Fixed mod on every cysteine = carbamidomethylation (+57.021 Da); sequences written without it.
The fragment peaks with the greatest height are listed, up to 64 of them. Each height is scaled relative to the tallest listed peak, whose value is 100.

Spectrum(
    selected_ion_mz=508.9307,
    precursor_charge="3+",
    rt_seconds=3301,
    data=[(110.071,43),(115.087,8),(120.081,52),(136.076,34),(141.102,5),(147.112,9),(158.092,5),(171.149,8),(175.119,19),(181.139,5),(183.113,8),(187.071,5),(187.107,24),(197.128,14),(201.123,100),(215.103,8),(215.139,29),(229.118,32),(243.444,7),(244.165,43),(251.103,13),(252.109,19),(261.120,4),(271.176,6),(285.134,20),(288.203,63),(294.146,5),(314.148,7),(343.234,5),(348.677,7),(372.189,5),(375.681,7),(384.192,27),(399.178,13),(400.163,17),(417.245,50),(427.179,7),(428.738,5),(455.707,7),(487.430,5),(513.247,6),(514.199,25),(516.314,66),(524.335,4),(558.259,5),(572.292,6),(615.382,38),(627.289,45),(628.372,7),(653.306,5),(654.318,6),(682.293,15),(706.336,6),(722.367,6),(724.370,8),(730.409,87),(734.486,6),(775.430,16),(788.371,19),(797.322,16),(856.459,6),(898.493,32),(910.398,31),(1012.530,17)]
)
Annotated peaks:
175.119,y1
288.203,y2
417.245,y3
516.314,y4
615.382,y5
730.409,y6
898.493,y8
229.118,b2
513.247,b4
627.289,b5
314.148,b5++
910.398,b8
455.707,b8++
158.092,y1-NH3
271.176,y2-NH3
706.336,b6-H2O
201.123,a2
187.071,int. AD
187.107,int. DV-CO
215.103,int. DV
252.109,int. HN
285.134,int. FH
399.178,int. FHN
400.163,int. DFH
110.071,H immonium
120.081,F immonium
Plausible peptides:
#1 IDFHNPADVVEIR (0.99)
Chemical formula: C68H105N19O21 | Cleavages seen: 9 of 12 | Source protein: Peptidyl-prolyl cis-trans isomerase FKBP10 (FKBP10, Q96AY3) | Position in protein: 371-383 | Precursor neutral mass: 1523.770 Da

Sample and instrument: The sample is from Homo sapiens. Sample details: strain: HCA2-hTert; material: primary fibroblasts; genotype: wild type; treatment: heavy SILAC labeling (13C6 Arg, 13C6 Lys); time: 4 days of labeling; medium: SILAC MEM with 15% dialyzed FBS; setting: confluent quiescent culture; fraction: 4. MS2 fragmentation method: HCD.